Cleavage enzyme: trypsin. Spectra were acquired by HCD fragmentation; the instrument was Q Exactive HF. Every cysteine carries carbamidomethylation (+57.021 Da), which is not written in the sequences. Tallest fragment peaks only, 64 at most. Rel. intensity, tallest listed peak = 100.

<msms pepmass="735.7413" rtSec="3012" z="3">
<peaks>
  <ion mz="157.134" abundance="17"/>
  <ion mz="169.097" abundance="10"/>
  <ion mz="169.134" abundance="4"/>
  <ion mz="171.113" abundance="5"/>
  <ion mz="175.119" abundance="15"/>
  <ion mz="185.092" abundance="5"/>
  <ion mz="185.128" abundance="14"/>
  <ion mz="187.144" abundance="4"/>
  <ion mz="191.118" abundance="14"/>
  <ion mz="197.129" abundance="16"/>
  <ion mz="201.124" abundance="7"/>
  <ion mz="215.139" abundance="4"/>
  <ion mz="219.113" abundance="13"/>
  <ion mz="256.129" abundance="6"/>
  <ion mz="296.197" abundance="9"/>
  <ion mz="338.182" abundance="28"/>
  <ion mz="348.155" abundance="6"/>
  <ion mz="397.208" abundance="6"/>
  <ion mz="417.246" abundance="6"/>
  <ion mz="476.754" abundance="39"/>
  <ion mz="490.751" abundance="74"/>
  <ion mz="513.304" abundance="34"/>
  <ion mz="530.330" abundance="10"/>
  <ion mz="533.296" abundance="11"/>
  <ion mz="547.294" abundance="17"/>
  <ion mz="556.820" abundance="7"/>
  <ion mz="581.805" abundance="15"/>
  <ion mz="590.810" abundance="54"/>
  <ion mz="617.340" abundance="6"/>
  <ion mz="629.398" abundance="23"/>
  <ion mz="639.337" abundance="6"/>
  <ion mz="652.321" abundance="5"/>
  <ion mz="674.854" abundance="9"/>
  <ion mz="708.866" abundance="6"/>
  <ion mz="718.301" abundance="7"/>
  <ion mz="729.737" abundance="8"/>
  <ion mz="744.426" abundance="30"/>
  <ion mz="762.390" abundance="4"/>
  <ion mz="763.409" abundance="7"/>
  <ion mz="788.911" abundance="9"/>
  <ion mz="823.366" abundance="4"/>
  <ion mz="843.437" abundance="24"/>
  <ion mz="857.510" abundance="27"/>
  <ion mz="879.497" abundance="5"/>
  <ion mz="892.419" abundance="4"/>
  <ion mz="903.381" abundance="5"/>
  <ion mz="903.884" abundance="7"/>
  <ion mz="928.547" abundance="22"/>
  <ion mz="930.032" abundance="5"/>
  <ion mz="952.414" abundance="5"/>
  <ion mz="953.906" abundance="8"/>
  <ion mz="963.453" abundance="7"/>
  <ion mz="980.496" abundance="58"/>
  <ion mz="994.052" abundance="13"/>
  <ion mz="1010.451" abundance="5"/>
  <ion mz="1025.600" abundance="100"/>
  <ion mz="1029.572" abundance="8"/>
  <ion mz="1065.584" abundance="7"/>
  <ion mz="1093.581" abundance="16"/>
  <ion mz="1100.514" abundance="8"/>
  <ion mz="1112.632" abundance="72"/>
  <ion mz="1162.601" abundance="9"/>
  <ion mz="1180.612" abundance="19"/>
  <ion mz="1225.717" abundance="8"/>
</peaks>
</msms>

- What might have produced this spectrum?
  FAEIRPEHISPALDVLLER (confidence 99%)

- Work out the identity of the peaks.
  y(1) at 175.119, y(3) at 417.246, y(4) at 530.330, y(5) at 629.398, y(6) at 744.426, y(7) at 857.510, y(8) at 928.547, y(9) at 1025.600, y(9)^2+ at 513.304, y(10) at 1112.632, y(10)^2+ at 556.820, y(11) at 1225.717, y(17)^2+ at 994.052, y(18)^2+ at 1029.572, b(2) at 219.113, b(3) at 348.155, b(5) at 617.340, b(7) at 843.437, b(8) at 980.496, b(8)^2+ at 490.751, b(9) at 1093.581, b(9)^2+ at 547.294, b(10) at 1180.612, b(10)^2+ at 590.810, b(11)^2+ at 639.337, b(12)^2+ at 674.854, b(14)^2+ at 788.911, b(10)-H2O at 1162.601, b(10)-H2O^2+ at 581.805, a(2) at 191.118, a(9) at 1065.584, precursor-H2O^3+ at 729.737, internal-AL-CO at 157.134, internal-PA at 169.097, internal-SP at 185.092, internal-AL at 185.128, internal-IS at 201.124, internal-SPA at 256.129, internal-HIS at 338.182, internal-PALD at 397.208

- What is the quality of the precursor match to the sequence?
  The mass error is +3.0 ppm, as the calculated m/z is 735.7391.

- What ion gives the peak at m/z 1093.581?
  m/z 1093.581 is due to b(9), that is, the first 9 residues (FAEIRPEHI), charge 1+.

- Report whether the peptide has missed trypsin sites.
  No site was missed.

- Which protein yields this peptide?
  oligopeptidase A (dcp, Q0KBW6), residues 20 to 38.